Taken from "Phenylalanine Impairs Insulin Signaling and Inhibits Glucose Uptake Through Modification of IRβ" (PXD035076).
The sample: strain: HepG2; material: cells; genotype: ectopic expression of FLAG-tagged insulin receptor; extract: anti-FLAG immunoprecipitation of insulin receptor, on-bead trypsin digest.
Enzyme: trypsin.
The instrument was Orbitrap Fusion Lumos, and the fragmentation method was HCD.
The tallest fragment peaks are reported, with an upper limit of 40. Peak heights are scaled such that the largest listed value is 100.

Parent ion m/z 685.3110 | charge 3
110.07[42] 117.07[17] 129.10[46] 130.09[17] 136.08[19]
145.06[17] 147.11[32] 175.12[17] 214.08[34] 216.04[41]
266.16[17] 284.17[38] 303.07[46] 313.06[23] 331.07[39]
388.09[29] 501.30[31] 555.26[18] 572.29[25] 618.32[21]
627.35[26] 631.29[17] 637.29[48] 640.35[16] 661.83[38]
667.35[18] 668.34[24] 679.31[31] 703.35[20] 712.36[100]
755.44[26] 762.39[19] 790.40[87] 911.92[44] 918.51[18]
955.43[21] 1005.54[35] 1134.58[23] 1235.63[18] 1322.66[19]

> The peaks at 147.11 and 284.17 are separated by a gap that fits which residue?
A residue mass of 137.06, that of histidine (H), matches the observed gap of 137.06.

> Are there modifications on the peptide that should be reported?
Yes; phosphorylation on Y4.

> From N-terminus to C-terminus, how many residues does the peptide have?
Number of residues: 18.

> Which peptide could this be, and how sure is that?
GSSY(ph)GVTSTESYKETLHK (prob. 98%)

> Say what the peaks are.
{"110.07": "immonium H", "117.07": "a_2", "129.10": "y_1-H2O", "130.09": "y_1-NH3", "136.08": "immonium Y", "145.06": "b_2", "147.11": "y_1", "214.08": "b_3-H2O", "216.04": "immonium Y(ph)", "266.16": "y_2-H2O", "284.17": "y_2", "303.07": "internal-SY(ph)-CO", "313.06": "internal-SY(ph)-H2O", "331.07": "internal-SY(ph)", "388.09": "internal-SY(ph)G", "618.32": "y_10++", "627.35": "y_5", "637.29": "y_16+++", "661.83": "y_11++", "679.31": "parent-H2O+++", "703.35": "y_12-H2O++", "712.36": "y_12++", "755.44": "y_6", "790.40": "y_14++", "911.92": "y_15++", "918.51": "y_7", "955.43": "y_16++", "1005.54": "y_8", "1134.58": "y_9", "1235.63": "y_10", "1322.66": "y_11"}